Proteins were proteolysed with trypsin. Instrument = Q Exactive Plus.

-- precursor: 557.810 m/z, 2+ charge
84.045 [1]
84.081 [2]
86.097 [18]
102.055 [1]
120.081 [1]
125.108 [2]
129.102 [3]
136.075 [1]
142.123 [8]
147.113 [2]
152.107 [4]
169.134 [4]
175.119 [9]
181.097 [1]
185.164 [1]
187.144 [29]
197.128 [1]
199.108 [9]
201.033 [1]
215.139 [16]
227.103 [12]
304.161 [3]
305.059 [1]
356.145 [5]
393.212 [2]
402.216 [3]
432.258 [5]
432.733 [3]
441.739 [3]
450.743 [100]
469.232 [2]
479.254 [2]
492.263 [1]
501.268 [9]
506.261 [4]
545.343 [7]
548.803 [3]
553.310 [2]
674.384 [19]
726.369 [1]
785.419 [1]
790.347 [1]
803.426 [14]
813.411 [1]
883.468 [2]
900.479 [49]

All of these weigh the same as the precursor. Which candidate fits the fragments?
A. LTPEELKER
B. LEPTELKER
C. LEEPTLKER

Choose A, LTPEELKER. Matches (b and y ions) = 11 for A, 6 for B and 6 for C.

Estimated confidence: 99%
Peak annotations: 84.045 Imm-E-H2O, 84.081 Imm-K-NH3, 86.097 Imm-L/I, 102.055 Imm-E, 175.119 y1, 181.097 TP-H2O internal, 187.144 a2, 197.128 b2-H2O, 199.108 TP internal, 215.139 b2, 227.103 PE internal, 304.161 y2, 356.145 PEE internal, 393.212 y6-H2O++, 402.216 y6++, 432.258 y3, 441.739 y7-H2O++, 450.743 y7++, 469.232 PEEL internal, 492.263 y8-H2O++, 501.268 y8++, 545.343 y4, 548.803 precursor-H2O++, 674.384 y5, 726.369 PEELKE internal, 785.419 y6-H2O, 803.426 y6, 900.479 y7